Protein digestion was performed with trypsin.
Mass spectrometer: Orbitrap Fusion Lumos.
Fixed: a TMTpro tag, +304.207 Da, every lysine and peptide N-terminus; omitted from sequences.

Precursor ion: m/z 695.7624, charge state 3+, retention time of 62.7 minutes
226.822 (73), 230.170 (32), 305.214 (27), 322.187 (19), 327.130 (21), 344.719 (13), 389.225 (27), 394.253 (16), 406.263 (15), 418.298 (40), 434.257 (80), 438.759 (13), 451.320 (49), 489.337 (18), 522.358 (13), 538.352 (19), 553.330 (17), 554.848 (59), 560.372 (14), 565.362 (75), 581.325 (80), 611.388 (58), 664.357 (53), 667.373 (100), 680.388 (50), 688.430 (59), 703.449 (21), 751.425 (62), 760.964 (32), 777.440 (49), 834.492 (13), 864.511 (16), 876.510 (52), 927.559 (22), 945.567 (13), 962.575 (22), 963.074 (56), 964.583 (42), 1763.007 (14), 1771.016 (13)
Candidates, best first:
#1 IKEELIAN(+0.98)NK [99%]
Modified residues: deamidation on N8
Precursor error: -0.4 ppm
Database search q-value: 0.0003
Protein: Isoleucine--tRNA ligase (ileS, Q6MKX0)
Protein positions: 426-435
Neutral mass: 2084.265 Da
What each peak is: y1 at 451.320 | y2 at 565.362 | y3 at 680.388 | y4 at 751.425 | y5 at 864.511 | y9^2 at 834.492 | b1 at 418.298 | b4^2 at 554.848 | b5^2 at 611.388 | b7^2 at 703.449 | b8^2 at 760.964 | tag ion at 305.214